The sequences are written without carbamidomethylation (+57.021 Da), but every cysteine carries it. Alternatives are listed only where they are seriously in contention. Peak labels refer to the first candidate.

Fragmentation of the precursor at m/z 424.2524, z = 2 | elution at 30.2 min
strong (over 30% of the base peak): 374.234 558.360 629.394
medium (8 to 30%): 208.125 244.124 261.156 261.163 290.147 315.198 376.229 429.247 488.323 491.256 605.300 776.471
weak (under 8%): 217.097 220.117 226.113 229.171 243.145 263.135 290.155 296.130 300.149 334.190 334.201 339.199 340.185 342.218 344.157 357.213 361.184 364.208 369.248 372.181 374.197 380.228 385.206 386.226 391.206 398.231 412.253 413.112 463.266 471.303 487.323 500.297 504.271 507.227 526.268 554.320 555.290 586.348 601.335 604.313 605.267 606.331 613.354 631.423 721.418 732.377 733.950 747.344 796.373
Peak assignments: 261.156 y2+, 374.234 y3+, 487.323 y4+, 558.360 y5+, 629.394 y6+, 315.198 y6++, 776.471 y7+, 290.147 b3+, 361.184 b4+, 243.145 y2-H2O+, 244.124 y2-NH3+, 357.213 y3-NH3+, 380.228 y7-NH3++, 369.248 int(AAIL), 412.253 int(AILN)
Top candidate: AFAAILNK (firm, 99%)
Modified residues: none
Calculated monoisotopic mass: 846.4963 Da
Error: -7.2 ppm
Explained intensity: 52%
Backbone bonds with an ion: 6 of 7
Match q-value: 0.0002
Measured neutral mass: 846.490 Da
Specificity: one end was not made by the enzyme
Residues the ladder does not order: N7-K8

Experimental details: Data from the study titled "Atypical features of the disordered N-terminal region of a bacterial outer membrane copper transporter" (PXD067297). organism=Caulobacter vibrioides NA1000. Experimental condition: strain: NA1000; medium: PYE. The digest was prepared with trypsin. Instrument of acquisition: timsTOF Pro.